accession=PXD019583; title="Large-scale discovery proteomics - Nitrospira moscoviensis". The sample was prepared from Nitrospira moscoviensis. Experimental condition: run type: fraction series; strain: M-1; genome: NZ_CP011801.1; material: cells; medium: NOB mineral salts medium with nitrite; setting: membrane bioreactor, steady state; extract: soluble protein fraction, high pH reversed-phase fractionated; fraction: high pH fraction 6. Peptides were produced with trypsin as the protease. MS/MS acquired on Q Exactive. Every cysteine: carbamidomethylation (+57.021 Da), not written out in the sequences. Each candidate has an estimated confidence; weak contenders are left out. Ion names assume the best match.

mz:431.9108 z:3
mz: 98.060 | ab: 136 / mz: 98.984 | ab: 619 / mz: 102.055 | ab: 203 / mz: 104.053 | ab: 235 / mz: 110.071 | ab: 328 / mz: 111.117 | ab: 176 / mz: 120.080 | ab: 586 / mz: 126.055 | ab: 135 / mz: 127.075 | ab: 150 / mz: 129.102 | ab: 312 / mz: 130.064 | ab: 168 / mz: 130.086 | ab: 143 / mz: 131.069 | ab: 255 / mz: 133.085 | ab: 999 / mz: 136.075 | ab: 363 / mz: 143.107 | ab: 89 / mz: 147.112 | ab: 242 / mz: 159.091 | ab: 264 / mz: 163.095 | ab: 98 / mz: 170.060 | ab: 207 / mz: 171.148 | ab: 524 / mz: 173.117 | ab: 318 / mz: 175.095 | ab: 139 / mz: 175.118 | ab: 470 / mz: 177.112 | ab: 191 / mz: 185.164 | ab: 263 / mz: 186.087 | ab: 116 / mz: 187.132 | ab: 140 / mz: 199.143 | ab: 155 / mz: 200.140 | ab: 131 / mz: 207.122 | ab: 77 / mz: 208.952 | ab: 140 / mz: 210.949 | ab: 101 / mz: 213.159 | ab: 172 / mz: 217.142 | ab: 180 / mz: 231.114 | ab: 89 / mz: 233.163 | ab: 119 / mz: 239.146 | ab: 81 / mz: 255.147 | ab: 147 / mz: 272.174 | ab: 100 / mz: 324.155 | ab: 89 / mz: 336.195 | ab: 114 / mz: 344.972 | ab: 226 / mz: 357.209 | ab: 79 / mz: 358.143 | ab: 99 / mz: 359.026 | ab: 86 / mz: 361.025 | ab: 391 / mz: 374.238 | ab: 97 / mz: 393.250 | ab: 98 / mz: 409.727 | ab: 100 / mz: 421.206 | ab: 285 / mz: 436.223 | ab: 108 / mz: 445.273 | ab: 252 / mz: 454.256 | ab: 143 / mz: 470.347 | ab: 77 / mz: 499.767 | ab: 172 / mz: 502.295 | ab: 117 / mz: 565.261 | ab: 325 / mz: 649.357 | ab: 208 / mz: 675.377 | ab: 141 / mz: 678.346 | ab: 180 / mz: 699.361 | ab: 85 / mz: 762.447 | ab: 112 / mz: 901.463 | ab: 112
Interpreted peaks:
102.055,immonium E
104.053,immonium M
129.102,y1-H2O
130.086,y1-NH3
147.112,y1
171.148,a2
199.143,b2
357.209,y3-NH3
374.238,y3
393.250,b4
445.273,y4
499.767,y9^2
675.377,y6
901.463,y8
Sequence: VVPPPEMVANLK - firm, 99%
PTMs: none
Chemical formula: C59H100N14O16S
Calculated mass: 1292.7162 Da
Matched intensity: 21%
Cleavages seen: 7 of 11
From protein: Putative nitrate ABC transporter, nitrate binding protein NrtA (NITMOv2_1271, A0A0K2GA00)
Protein's organism: Nitrospira moscoviensis
Precursor neutral mass: 1292.711 Da